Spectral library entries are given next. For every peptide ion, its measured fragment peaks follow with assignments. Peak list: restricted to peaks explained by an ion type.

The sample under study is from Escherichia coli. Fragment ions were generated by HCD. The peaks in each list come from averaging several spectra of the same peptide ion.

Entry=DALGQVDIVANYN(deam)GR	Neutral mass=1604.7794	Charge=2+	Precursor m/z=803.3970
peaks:
136.076=266 "imm(Y)"
157.133=72 "AL-28 internal"
158.092=57 "y1-17"
159.076=184 "a2"
169.061=62 "b2-18"
175.119=335 "y1"
185.128=81 "AL internal"
187.072=446 "b2"
200.139=77 "QV-28 internal"
201.123=134 "DI-28 internal"
228.134=132 "QV internal"
229.118=71 "DI internal"
232.141=926 "y2"
272.160=95 "a3"
299.172=267 "LGQ internal"
300.155=355 "b3"
339.166=81 "b4-18"
343.162=217 "QVD internal"
347.168=223 "y3"
357.177=209 "b4"
400.182=102 "GQVD internal"
485.233=177 "b5"
510.231=136 "y4"
584.304=123 "b6"
616.307=95 "y11-18^2"
624.273=206 "y5"
695.310=605 "y6"
699.330=78 "b7"
794.380=686 "y7"
907.464=374 "y8"
1022.491=999 "y9"
1121.558=726 "y10"
1232.592=115 "y11-17"
1249.617=183 "y11"
1289.616=79 "y12-17"
1306.641=395 "y12"
Match probability: 99%

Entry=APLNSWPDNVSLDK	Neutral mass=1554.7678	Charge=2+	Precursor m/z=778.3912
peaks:
129.102=605 "y1-18"
130.087=111 "y1-17"
141.102=341 "a2"
147.113=172 "y1"
159.092=341 "imm(W)"
169.097=447 "b2"
244.130=302 "y2-18"
262.140=202 "y2"
264.171=115 "b3-18"
325.187=258 "PLN internal"
327.130=121 "PDN internal"
357.214=186 "y3-18"
396.223=106 "b4"
412.219=91 "PLNS internal"
426.201=110 "PDNV internal"
462.256=272 "y4"
675.372=109 "y6"
887.448=999 "y8"
1073.529=194 "y9"
1160.567=167 "y10"
1274.599=165 "y11"
Match probability: 99%

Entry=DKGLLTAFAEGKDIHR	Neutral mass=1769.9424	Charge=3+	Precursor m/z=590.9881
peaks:
143.119=149 "GL-28 internal"
171.114=159 "GL internal"
175.120=513 "y1"
226.120=738 "b2-18"
227.103=174 "b2-17"
244.131=727 "b2"
283.142=114 "b3-18"
284.199=121 "GLL internal"
301.154=155 "b3"
312.180=159 "y2"
363.212=224 "y6^2"
386.245=148 "a4"
414.238=124 "b4"
425.266=358 "y3"
463.249=174 "y8^2"
536.784=278 "y9^2"
540.291=465 "y4"
552.650=224 "y15^3"
572.302=273 "y10^2"
622.827=558 "y11^2"
668.386=134 "y5"
679.369=603 "y12^2"
699.411=164 "b7"
725.411=670 "y6"
735.912=185 "y13^2"
755.418=118 "y14-18^2"
764.423=999 "y14^2"
854.453=498 "y7"
925.491=617 "y8"
1072.561=445 "y9"
1103.586=117 "b11"
1143.599=260 "y10"
1244.647=200 "y11"
Match probability: 99%